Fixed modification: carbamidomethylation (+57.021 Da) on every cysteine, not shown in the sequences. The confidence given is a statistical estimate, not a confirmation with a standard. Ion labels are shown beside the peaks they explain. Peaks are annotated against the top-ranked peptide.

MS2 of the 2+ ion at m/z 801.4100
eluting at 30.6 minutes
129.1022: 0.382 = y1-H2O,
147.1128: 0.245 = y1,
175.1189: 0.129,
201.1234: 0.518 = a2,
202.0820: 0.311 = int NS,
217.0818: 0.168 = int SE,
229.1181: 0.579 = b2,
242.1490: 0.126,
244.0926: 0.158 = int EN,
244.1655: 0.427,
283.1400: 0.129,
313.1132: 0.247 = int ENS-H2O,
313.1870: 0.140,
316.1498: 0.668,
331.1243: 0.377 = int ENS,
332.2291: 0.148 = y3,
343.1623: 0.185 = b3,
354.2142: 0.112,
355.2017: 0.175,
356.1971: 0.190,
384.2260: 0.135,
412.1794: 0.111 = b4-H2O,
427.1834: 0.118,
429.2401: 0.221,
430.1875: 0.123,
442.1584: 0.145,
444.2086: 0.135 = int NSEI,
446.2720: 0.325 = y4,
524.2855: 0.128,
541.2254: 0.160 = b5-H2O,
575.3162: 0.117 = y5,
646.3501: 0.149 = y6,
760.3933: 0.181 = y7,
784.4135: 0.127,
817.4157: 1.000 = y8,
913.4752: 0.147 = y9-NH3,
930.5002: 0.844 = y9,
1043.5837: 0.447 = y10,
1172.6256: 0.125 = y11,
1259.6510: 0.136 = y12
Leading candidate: VENSEILGNAENGKK
Confidence: 0.99
Molecular formula: C66H112N20O26
Error: -0.1 ppm
Matched intensity: 70%
Cleavages seen: 12 of 14
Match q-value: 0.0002
From protein: Proline--tRNA ligase (proS, Q73KJ8)
Protein's organism: Treponema denticola
Precursor neutral mass: 1600.805 Da
Residues the ladder does not order: V1-E2, G13-K14

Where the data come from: This sample is of Treponema denticola ATCC 35405 origin. Sample details: strain: ATCC 35405. Proteins were subjected to digestion with trypsin. Measurements were performed with Q Exactive as the instrument.